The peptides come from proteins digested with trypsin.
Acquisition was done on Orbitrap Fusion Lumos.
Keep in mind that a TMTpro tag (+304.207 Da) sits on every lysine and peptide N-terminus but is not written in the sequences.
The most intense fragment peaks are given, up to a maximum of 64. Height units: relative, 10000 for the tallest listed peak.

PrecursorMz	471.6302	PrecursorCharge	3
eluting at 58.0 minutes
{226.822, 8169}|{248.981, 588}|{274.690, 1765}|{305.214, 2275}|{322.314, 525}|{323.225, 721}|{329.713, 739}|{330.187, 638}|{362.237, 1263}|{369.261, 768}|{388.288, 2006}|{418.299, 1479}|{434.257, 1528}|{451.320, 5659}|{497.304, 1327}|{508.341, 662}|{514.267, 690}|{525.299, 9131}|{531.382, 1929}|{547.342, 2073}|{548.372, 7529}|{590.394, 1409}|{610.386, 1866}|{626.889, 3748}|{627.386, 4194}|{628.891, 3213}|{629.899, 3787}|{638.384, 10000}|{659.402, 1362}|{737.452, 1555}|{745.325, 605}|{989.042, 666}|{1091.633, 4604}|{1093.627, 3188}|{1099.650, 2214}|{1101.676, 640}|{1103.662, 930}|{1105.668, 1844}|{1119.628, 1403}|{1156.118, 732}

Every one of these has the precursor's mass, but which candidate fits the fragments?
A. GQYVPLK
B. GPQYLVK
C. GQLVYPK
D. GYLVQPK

D.

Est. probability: 0.98
Ion assignments: [(451.320, "y1"), (548.372, "y2"), (274.690, "y2 2+"), (362.237, "b1"), (525.299, "b2"), (638.384, "b3"), (737.452, "b4"), (659.402, "y3-NH3"), (497.304, "a2"), (610.386, "a3"), (305.214, "tag ion")]